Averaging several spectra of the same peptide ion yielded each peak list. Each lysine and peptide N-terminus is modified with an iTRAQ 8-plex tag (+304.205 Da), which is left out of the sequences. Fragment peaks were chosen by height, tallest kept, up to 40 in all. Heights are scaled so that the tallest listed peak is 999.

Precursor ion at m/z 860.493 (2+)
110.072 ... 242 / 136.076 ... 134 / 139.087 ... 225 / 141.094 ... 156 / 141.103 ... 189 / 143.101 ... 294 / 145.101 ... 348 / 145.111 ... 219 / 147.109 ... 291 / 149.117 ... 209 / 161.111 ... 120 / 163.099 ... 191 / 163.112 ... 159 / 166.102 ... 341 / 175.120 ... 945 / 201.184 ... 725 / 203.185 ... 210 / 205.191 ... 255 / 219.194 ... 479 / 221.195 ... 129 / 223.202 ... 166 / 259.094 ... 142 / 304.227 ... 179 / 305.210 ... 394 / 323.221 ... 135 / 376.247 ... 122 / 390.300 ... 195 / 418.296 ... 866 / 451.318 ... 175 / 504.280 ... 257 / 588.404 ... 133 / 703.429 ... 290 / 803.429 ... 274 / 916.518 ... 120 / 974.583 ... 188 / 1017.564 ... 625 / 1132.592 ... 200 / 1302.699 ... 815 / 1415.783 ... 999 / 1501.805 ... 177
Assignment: LGLDTLGIETVER (secure, 99%)
Monoisotopic mass: 1718.9721 Da; Backbone bonds with an ion: 8 of 12; Residues whose order the peaks leave open: G2-L3, I8-E9, T10-E12
Matched peaks: 175.120 y1 | 305.210 intact tag | 390.300 a1 | 418.296 b1 | 504.280 y4 | 588.404 b3 | 703.429 b4 | 803.429 y7 | 916.518 y8 | 974.583 b7 | 1017.564 y9 | 1132.592 y10 | 1302.699 y12

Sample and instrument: The sample was obtained from Escherichia coli. Fragmentation by HCD.